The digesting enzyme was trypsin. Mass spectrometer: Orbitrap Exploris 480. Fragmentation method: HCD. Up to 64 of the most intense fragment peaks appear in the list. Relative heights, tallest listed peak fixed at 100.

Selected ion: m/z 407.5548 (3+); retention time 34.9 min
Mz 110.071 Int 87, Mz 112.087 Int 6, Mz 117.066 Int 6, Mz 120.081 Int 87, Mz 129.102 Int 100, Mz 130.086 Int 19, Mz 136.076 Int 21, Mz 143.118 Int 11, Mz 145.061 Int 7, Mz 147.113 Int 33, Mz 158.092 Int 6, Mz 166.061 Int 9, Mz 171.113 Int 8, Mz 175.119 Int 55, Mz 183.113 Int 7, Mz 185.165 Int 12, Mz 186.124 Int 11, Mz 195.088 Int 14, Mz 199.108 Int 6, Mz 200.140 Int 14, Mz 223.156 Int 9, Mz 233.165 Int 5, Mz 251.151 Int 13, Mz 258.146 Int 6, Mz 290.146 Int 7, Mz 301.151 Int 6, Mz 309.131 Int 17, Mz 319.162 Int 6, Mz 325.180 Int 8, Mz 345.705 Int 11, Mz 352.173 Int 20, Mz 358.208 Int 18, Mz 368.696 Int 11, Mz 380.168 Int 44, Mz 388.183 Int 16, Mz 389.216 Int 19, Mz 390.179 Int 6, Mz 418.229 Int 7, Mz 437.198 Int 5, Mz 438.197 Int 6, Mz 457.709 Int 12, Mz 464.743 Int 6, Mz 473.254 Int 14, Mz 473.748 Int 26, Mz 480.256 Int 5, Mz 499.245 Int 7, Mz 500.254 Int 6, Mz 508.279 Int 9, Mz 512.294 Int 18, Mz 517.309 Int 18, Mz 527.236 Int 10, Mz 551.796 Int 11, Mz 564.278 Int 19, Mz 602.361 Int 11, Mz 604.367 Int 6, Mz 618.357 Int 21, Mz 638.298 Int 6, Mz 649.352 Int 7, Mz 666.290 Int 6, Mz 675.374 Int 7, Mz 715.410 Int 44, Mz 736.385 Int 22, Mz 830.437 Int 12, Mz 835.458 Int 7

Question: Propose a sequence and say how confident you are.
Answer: SGIQVSHSHIR
Reliability: firm
Alternative assignments: none

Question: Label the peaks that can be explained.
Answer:
ion	m/z
y1	175.119
y4	512.294
y5	649.352
y5 2+	325.180
y6	736.385
y6 2+	368.696
y7	835.458
y7 2+	418.229
b2	145.061
b3	258.146
y1-NH3	158.092
y8-H2O 2+	473.254
y8-NH3 2+	473.748
a2	117.066
imm H	110.071
imm R-NH3	112.087

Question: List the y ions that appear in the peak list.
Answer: y1, y4, y5, y6 and y7.

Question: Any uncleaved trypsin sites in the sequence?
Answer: Missed sites: 0.

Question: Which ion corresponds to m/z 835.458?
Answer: That peak, m/z 835.458, is y7: the last 7 residues (VSHSHIR), charge 1+.

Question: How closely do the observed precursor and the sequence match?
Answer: We calculate m/z 407.5547, so the error is +0.3 ppm.